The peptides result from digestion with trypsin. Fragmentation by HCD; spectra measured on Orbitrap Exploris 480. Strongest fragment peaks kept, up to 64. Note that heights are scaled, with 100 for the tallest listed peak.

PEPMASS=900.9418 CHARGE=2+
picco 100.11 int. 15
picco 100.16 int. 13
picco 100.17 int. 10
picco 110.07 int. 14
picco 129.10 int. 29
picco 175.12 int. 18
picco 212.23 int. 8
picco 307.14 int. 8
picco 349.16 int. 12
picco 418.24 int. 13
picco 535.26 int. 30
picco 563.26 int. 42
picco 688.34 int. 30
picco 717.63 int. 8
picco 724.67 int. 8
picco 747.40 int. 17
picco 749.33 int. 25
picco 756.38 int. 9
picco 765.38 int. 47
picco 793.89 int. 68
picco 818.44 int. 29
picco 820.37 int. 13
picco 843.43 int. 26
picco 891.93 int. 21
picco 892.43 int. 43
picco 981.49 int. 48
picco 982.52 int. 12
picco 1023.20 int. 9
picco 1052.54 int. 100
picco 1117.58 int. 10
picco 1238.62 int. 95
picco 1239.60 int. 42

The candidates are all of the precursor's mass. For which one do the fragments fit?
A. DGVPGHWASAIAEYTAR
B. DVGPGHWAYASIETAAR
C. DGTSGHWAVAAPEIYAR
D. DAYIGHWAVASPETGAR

Choose B, DVGPGHWAYASIETAAR. Number of matched b and y ions: 10 for A, 14 for B, 2 for C and 2 for D.

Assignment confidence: firm, 99%
Labelled peaks: immonium H (110.07), y1 (175.12), int(GPGH) (349.16), y4 (418.24), b6 (563.26), y12²⁺ (688.34), y7 (747.40), b7 (749.33), y14-H2O²⁺ (756.38), y14²⁺ (765.38), y15²⁺ (793.89), y8 (818.44), b8 (820.37), y16²⁺ (843.43), precursor-H2O²⁺ (891.93), precursor-NH3²⁺ (892.43), y9 (981.49), y10 (1052.54), y11 (1238.62)